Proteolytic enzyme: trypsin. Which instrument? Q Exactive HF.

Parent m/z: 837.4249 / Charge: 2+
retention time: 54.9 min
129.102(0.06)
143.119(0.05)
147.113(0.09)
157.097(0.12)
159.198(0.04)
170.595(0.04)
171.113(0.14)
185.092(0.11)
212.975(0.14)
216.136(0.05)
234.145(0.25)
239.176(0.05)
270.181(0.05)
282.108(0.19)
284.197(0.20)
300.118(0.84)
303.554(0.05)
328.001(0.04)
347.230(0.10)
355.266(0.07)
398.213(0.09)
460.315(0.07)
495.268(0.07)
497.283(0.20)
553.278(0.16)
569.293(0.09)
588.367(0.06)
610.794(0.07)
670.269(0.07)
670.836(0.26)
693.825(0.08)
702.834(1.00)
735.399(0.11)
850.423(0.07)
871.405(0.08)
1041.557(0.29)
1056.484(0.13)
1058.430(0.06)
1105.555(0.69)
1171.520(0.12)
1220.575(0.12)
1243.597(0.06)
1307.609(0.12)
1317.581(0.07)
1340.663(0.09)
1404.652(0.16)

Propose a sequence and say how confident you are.
VGIPSDPSADM[Oxidation]GALISK
Certainty: firm, 99%
Runners-up: none

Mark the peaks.
129.102 a2, 143.119 int. GI-CO, 147.113 y1, 157.097 b2, 171.113 int. GI, 185.092 int. PS, 216.136 y2-H2O, 234.145 y2, 270.181 b3, 282.108 int. PSD-H2O, 300.118 int. PSD, 347.230 y3, 460.315 y4, 553.278 y11++, 569.293 b6, 588.367 y6, 610.794 y12++, 670.836 y14-CH4SO++, 693.825 y14-H2O++, 702.834 y14++, 735.399 y7, 850.423 y8, 1041.557 y11-CH4SO, 1105.555 y11, 1220.575 y12, 1307.609 y13, 1340.663 y14-CH4SO, 1404.652 y14

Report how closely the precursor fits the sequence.
Theoretical m/z = 837.4244, thus error = +0.6 ppm.